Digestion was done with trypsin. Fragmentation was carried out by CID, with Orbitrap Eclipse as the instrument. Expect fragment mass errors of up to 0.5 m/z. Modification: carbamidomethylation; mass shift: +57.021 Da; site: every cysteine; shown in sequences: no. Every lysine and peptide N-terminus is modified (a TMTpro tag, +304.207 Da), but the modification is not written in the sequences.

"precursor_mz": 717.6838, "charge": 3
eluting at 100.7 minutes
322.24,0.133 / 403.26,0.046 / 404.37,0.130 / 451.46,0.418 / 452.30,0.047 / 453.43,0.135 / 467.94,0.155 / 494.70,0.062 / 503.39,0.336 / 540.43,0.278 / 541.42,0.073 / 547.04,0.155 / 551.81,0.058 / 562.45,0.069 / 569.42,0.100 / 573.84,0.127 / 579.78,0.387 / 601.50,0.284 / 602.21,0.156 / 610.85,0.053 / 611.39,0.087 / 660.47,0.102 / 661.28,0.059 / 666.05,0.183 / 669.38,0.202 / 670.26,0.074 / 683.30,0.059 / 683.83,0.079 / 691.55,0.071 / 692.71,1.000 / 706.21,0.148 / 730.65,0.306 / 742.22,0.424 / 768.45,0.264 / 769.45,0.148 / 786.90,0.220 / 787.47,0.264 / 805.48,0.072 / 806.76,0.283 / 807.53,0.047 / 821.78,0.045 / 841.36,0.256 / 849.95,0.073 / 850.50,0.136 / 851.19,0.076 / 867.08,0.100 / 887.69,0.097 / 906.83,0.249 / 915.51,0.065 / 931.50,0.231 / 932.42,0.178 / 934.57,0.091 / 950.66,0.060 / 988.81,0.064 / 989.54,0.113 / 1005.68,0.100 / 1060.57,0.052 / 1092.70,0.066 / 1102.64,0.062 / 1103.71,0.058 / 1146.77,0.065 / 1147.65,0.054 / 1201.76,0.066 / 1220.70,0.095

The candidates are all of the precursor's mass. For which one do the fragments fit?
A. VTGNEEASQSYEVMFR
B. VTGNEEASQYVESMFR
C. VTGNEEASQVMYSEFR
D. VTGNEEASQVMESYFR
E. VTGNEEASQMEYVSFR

Chosen: B (VTGNEEASQYVESMFR).

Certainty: 0.99
Annotation:
ion	m/z
y2	322.24
b1	404.37
y3	453.43
b6++	467.94
b7++	503.39
y4	540.43
y4 isotope	541.42
b8++	547.04
b3	562.45
y9++	573.84
b9++	610.85
y5	669.38
y5 isotope	670.26
b10++	692.71
b11++	742.22
y6	768.45
y6 isotope	769.45
b5-H2O	787.47
b5	805.48
b12++	806.76
b13++	849.95
b14++	915.51
y7	931.50
b6	934.57
b7	1005.68
b8	1092.70
b9	1220.70